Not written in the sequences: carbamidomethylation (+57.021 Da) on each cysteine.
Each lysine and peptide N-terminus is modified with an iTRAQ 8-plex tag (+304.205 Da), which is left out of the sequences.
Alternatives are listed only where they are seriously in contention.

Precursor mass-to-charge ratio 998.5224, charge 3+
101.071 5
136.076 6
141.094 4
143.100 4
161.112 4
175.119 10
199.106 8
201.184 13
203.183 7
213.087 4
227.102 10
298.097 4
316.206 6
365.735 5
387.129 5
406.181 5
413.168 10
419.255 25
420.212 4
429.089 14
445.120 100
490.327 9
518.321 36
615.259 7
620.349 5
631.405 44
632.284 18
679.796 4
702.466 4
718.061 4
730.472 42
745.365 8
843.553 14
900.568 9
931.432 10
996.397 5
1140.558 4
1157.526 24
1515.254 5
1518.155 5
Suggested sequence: NVLVIGTTGSQTTFLPEGELPECAR - confident, 99%
PTMs: only the fixed ones; Calculated mass: 2992.5482 Da; Protein: DNA damage inducible 1 homolog 2 (Ddi2, A0A8I5Y0Y2); Position in protein: 339-363; Observed mass: 2992.545 Da
Peak labels: 101.071 imm. Q | 175.119 y1 | 199.106 internal-PE-CO | 227.102 internal-PE | 387.129 internal-PEC | 406.181 y3 | 413.168 internal-PEGE | 419.255 b1 | 490.327 a2 | 518.321 b2 | 615.259 y5-NH3 | 631.405 b3 | 632.284 y5 | 730.472 b4 | 745.365 y6 | 843.553 b5 | 900.568 b6 | 931.432 y8 | 1157.526 y10

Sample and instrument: The sample analysed here came from Rattus rattus. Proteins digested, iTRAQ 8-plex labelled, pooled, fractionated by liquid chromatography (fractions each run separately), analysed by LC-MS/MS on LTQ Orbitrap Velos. Sample details: material: INS-1E insulinoma cells; strain: INS-1E. Enzymatic digestion was performed using trypsin. The peptide ions were fragmented by HCD; the mass spectrometer was LTQ Orbitrap Velos.